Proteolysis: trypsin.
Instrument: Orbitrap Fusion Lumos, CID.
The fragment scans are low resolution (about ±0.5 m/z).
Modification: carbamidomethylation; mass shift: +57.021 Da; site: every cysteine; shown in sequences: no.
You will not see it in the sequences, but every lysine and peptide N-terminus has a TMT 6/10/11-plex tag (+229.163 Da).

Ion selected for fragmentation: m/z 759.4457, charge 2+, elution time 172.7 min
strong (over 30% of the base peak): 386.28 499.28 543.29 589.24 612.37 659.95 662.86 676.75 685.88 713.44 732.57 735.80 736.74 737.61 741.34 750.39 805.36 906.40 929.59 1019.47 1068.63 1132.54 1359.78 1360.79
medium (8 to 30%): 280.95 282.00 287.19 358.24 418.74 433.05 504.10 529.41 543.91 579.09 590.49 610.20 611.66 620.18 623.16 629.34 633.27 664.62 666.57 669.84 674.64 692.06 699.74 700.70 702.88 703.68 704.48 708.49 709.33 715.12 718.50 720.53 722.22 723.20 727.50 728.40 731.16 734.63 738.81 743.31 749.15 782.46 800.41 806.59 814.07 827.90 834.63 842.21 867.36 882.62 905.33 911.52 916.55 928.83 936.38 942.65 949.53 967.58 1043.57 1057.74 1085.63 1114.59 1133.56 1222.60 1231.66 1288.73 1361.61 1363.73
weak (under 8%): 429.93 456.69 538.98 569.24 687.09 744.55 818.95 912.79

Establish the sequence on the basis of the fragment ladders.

Since the precursor at m/z 759.4457 has charge 2+, its neutral mass is 1516.877 Da.

y ions: C-terminus first, starting mass water plus a proton (19.018):
y? 433.05: +414.03 = perhaps G + K(+229.16) (order unknown)
y? 589.24: +156.19 = R
y? 805.36: +216.12 = perhaps D + T, or E + S (order unknown)
y? 906.40: +101.04 = T
y? 1019.47: +113.07 = L/I
y? 1132.54: +113.07 = L/I
y? 1231.66: +99.12 = V
MH+ exceeds the last y ion by 286.22, corresponding to G with the terminal +229.16

b fragments, read from the N-terminus, starting with one proton (1.007):
b1 287.19: +286.18 = G with the terminal +229.16
b2 386.28: +99.09 = V
b3 499.28: +113.00 = L/I
b4 612.37: +113.09 = L/I
b5 713.44: +101.07 = T
b6 800.41: +86.97 = S
b7 929.59: +129.18 = E
b8 1085.63: +156.04 = R
From: last b ion; to: whole peptide (MH+ - H2O); difference: 414.24 = perhaps G + K(+229.16) (order unknown)

Combined: GVLLTSER[gap 414.03]. These steps give only the mass of each gap. Leu and Ile weigh the same, so both are written L.

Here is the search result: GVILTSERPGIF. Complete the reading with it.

- PGIF: calculated 414.227, observed 414.03
Whole peptide: calculated 1516.882 Da, measured 1516.877.

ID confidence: 99%
Ions assigned: [(433.05, "y4"), (589.24, "y5"), (805.36, "y7"), (906.40, "y8"), (1019.47, "y9"), (1132.54, "y10"), (1231.66, "y11"), (287.19, "b1"), (386.28, "b2"), (499.28, "b3"), (612.37, "b4"), (713.44, "b5"), (800.41, "b6"), (929.59, "b7"), (1085.63, "b8"), (543.29, "b8^2"), (1114.59, "y10-H2O"), (782.46, "b6-H2O"), (911.52, "b7-H2O"), (1222.60, "b10-NH3"), (358.24, "a2"), (750.39, "prec-H2O^2"), (1133.56, "y10 isotope")]